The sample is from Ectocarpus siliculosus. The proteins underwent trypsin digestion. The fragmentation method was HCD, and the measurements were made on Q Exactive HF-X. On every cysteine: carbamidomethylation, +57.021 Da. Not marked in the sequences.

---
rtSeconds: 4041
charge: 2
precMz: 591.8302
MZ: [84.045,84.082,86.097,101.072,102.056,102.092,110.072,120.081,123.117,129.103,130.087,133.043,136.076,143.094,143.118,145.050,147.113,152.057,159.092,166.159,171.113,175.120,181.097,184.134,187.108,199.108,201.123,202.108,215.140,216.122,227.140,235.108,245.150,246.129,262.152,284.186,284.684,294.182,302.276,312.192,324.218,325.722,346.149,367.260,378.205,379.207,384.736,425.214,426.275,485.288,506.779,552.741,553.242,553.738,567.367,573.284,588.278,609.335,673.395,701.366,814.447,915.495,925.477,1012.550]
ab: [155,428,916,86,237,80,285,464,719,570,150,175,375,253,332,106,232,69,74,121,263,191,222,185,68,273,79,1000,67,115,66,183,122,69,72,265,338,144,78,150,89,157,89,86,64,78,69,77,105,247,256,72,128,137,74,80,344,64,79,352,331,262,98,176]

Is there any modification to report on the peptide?
The answer is no.

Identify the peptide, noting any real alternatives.
GLPTLIYYSR
Probability correct: 99%

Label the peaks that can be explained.
imm L/I 86.097
imm Y 136.076
a2 143.118
b2 171.113
y1 175.120
y2 262.152
int LPT-H2O 294.182
int LPT 312.192
y3 425.214
y8²⁺ 506.779
y4 588.278
y5 701.366
y6 814.447
y7 915.495
y8 1012.550